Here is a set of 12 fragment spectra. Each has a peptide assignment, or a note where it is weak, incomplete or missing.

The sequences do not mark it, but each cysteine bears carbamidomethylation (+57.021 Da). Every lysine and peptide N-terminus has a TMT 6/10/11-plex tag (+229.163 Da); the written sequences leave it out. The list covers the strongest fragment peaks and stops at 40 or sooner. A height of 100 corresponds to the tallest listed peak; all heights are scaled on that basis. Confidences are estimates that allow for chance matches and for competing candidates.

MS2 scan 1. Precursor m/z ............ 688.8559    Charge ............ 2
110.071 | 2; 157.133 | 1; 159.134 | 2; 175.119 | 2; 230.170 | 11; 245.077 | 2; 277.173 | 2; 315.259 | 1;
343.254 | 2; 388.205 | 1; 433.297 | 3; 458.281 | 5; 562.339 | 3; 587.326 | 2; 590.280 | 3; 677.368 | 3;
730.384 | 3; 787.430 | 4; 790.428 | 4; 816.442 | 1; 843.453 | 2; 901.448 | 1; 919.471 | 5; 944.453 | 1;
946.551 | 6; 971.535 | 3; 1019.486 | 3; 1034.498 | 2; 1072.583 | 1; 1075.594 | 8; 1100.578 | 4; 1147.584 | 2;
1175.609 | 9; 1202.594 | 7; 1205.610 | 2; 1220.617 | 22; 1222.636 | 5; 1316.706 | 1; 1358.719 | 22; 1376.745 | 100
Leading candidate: MNDPVESSLR 60%
Assignments:
175.119 → y1
787.430 → y7
590.280 → b3
1202.594 → b9
230.170 → intact tag

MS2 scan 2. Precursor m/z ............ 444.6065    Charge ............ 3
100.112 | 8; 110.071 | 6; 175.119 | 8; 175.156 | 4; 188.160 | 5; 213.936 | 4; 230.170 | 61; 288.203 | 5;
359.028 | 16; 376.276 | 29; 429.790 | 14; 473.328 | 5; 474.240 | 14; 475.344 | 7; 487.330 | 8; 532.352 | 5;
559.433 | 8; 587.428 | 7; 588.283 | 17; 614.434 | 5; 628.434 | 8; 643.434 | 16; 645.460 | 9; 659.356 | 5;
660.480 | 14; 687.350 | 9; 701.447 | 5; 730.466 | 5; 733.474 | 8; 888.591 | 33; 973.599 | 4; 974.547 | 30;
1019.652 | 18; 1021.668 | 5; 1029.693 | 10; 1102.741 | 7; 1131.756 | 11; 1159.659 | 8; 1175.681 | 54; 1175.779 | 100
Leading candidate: EDNVIRK 99%
Assignments:
376.276 → y1
645.460 → y3
429.790 → y5^2
973.599 → y6
474.240 → b2
588.283 → b3
687.350 → b4
628.434 → y3-NH3
659.356 → a4
230.170 → intact tag

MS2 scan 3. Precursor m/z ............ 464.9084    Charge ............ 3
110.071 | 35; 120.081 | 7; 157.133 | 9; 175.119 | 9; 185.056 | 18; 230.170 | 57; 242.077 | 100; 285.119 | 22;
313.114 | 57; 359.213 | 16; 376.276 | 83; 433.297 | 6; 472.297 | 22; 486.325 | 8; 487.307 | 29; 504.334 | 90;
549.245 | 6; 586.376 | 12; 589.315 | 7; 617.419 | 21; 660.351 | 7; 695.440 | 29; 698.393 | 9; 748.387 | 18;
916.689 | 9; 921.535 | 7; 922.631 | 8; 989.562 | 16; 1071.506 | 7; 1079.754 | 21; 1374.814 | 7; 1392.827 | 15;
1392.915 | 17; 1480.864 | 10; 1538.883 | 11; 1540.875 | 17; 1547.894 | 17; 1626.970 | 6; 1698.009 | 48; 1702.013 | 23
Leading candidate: SNTGAAIDQMR 90%
Assignments:
175.119 → y1
549.245 → y4
589.315 → b4
660.351 → b5
230.170 → intact tag

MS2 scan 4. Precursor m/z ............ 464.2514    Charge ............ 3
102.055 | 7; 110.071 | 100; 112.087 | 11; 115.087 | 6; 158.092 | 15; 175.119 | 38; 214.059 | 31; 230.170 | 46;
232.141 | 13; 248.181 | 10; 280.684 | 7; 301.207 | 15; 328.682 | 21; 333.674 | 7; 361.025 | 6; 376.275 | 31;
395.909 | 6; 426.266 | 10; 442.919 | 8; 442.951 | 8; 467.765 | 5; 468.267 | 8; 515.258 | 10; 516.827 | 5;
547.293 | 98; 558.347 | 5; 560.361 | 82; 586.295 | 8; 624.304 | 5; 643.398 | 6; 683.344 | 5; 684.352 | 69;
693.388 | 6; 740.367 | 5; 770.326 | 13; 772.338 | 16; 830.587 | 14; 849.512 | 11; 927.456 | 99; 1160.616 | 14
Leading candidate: TTDHM[Oxidation]PSK 85%
Assignments:
376.275 → y1
560.361 → y3
280.684 → y3^2
547.293 → b3
684.352 → b4
643.398 → y4-CH4SO
333.674 → b4-H2O^2
442.919 → prec-CH4SO^3
110.071 → immonium H
230.170 → intact tag

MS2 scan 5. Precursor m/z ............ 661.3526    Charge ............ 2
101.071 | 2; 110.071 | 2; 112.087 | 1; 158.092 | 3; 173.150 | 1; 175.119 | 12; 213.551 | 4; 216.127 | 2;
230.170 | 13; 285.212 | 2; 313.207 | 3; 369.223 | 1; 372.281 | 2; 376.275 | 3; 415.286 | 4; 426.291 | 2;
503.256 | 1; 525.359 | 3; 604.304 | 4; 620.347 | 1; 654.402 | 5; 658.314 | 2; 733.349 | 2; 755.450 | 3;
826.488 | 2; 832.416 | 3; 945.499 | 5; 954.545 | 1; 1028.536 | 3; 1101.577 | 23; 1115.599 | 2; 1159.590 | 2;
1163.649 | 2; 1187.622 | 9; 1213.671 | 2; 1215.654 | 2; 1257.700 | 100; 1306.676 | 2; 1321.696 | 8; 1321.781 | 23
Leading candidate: M[Oxidation]LVETAQER 90%
Assignments:
175.119 → y1
503.256 → y4
604.304 → y5
733.349 → y6
832.416 → y7
945.499 → y8
158.092 → y1-NH3
426.291 → b2-CH4SO
525.359 → b3-CH4SO
654.402 → b4-CH4SO
755.450 → b5-CH4SO
826.488 → b6-CH4SO
954.545 → b7-CH4SO
1321.696 → prec
101.071 → immonium Q
112.087 → immonium R-NH3
230.170 → intact tag

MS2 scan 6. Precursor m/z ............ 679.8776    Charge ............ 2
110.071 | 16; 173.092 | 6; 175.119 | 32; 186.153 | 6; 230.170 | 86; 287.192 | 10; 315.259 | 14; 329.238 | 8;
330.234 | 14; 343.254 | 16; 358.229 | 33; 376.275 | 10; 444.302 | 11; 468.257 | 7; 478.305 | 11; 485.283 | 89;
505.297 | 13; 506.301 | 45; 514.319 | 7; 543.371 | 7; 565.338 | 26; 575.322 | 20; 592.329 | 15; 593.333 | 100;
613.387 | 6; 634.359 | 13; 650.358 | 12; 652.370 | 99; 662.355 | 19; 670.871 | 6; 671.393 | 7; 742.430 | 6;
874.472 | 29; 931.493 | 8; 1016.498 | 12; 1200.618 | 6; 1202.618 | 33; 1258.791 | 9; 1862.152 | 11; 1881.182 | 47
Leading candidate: LTVSEDGPGVR 99%
Assignments:
175.119 → y1
485.283 → y5
1016.498 → y10
343.254 → b1
444.302 → b2
543.371 → b3
874.472 → b6
931.493 → b7
468.257 → y5-NH3
315.259 → a1
670.871 → prec-H2O^2
230.170 → intact tag

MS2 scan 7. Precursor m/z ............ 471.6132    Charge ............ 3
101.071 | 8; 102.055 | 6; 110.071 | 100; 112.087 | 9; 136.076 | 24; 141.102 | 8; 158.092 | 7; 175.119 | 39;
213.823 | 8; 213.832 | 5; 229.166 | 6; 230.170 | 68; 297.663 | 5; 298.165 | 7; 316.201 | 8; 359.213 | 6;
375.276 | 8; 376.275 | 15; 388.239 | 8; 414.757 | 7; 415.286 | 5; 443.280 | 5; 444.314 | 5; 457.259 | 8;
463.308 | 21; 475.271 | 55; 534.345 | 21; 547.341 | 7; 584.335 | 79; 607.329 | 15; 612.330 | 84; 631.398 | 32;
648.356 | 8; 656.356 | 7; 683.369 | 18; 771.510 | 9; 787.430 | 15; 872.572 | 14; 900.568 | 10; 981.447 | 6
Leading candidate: SASHAVPASK 99%
Assignments:
376.275 → y1
463.308 → y2
534.345 → y3
631.398 → y4
316.201 → y4^2
388.239 → b2
475.271 → b3
612.330 → b4
683.369 → b5
457.259 → b3-H2O
297.663 → b4-H2O^2
584.335 → a4
110.071 → immonium H
230.170 → intact tag

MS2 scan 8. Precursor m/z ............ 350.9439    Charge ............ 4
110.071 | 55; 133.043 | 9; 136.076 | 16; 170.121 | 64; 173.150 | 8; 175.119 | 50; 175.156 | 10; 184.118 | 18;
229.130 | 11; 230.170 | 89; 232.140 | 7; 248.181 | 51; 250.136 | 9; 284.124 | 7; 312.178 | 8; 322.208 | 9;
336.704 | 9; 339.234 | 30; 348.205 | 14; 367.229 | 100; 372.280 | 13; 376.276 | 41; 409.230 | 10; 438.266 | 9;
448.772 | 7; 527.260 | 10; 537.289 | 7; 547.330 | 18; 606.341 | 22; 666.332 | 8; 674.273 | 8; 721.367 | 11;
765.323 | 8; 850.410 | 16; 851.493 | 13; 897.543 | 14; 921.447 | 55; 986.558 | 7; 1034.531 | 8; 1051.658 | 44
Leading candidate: HLGISNEM[Oxidation]VR 90%
Assignments:
175.119 → y1
921.447 → y8
1034.531 → y9
367.229 → b1
184.118 → b1^2
851.493 → b6
339.234 → a1
110.071 → immonium H
230.170 → intact tag

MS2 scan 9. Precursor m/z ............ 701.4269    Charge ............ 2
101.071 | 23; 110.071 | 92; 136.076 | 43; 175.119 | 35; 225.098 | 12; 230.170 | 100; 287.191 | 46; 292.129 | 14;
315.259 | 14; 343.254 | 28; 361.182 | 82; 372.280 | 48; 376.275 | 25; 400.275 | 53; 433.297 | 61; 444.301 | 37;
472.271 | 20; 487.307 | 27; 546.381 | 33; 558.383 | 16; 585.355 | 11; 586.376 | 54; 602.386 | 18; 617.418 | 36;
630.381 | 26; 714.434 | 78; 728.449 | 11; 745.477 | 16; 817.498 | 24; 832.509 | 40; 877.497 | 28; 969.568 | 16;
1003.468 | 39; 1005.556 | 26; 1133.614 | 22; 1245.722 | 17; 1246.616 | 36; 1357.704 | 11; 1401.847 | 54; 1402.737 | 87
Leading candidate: QNLPLSSGK 90%
Assignments:
376.275 → y1
433.297 → y2
817.498 → y6
472.271 → b2
585.355 → b3
1401.847 → prec
101.071 → immonium Q
230.170 → intact tag

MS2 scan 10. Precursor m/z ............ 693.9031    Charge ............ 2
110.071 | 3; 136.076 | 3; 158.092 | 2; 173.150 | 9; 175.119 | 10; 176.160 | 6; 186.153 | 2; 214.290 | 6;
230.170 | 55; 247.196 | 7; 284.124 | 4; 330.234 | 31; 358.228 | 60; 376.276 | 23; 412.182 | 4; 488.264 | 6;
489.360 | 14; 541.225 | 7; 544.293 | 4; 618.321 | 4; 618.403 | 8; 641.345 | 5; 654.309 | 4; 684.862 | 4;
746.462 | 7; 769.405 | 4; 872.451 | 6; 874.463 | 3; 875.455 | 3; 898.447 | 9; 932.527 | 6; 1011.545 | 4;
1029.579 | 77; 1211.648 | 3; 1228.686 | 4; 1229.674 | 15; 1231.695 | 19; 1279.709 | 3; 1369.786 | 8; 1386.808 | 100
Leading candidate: QPGEQEIK 99%
Assignments:
376.276 → y1
489.360 → y2
618.403 → y3
746.462 → y4
932.527 → y6
1029.579 → y7
358.228 → b1
641.345 → b4
769.405 → b5
898.447 → b6
330.234 → a1
1386.808 → prec
284.124 → int(PGE)
412.182 → int(PGEQ)
541.225 → int(PGEQE)
654.309 → int(PGEQEI)
230.170 → intact tag

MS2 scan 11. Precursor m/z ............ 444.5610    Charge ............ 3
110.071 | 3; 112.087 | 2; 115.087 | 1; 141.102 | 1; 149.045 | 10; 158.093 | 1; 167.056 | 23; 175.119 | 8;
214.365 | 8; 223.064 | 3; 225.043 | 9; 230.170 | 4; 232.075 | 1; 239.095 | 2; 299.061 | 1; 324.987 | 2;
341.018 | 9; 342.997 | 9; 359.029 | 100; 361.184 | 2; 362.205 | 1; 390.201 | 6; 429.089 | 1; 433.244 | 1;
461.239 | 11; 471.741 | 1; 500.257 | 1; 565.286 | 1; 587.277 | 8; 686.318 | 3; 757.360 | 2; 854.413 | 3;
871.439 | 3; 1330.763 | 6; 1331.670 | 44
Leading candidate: CAPAGERGER 90%
Assignments:
175.119 → y1
361.184 → y3
871.439 → y8
471.741 → y9^2
390.201 → b1
461.239 → b2
158.093 → y1-NH3
500.257 → y4-NH3
686.318 → y6-NH3
757.360 → y7-NH3
854.413 → y8-NH3
362.205 → a1
433.244 → a2
1331.670 → prec
112.087 → immonium R-NH3
230.170 → intact tag

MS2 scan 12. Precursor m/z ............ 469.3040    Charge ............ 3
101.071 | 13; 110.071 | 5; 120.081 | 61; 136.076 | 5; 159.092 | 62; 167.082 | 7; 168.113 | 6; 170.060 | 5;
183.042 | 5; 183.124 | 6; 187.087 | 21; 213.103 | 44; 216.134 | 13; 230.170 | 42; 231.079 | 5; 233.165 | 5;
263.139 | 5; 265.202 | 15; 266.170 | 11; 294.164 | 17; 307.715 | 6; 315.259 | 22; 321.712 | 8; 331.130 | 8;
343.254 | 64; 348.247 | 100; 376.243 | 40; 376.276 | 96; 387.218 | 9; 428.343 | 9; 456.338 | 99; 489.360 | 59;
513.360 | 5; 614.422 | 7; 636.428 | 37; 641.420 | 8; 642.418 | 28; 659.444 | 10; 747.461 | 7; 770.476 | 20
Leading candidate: IIWQFIK 99%
Assignments:
376.276 → y1
489.360 → y2
636.428 → y3
343.254 → b1
456.338 → b2
642.418 → b3
770.476 → b4
747.461 → y4-NH3
315.259 → a1
428.343 → a2
614.422 → a3
101.071 → immonium Q
120.081 → immonium F
159.092 → immonium W
230.170 → intact tag

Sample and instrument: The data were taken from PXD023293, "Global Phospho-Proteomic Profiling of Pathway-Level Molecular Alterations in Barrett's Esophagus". Species sampled: Homo sapiens. The peptides come from proteins digested with trypsin. Instrument of acquisition: Q Exactive HF-X. Processing: isotope clusters collapsed and converted to charge 1; other peaks left as measured.